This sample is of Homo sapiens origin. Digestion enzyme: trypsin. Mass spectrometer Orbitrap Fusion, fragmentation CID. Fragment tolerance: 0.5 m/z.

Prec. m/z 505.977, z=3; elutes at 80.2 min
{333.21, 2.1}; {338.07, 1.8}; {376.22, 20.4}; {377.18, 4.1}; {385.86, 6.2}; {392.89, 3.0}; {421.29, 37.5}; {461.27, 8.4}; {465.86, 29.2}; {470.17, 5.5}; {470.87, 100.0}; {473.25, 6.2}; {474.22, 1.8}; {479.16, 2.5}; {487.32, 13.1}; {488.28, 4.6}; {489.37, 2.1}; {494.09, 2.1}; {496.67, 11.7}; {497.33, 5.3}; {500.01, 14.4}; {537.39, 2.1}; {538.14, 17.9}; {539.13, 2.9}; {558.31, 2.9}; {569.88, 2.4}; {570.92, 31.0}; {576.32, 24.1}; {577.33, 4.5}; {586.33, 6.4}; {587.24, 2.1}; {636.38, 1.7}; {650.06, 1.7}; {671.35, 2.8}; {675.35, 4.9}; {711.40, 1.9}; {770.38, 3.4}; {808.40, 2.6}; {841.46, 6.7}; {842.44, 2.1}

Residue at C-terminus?
Lysine (K).

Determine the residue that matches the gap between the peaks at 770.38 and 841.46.
With a residue mass of 71.04, alanine (A) matches the gap of 71.08.

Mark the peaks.
376.22 y1
377.18 y1 isotope
385.86 b6 2+
421.29 b7 2+
470.87 b8 2+
487.32 y2-H2O
558.31 y3-H2O
570.92 b10 2+
576.32 y3
577.33 y3 isotope
671.35 b5
675.35 y4
770.38 b6
841.46 b7
842.44 b7 isotope

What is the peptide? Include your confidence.
#1 (tmt)-AEAAVVAVAEK(tmt) (99%)

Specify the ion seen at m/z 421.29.
Peak m/z 421.29 -> b7 2+: the first 7 residues (AEAAVVA), charge 2+.

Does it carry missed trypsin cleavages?
No.

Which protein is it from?
Selenoprotein H (SELENOH, Q8IZQ5), residues 10 to 20.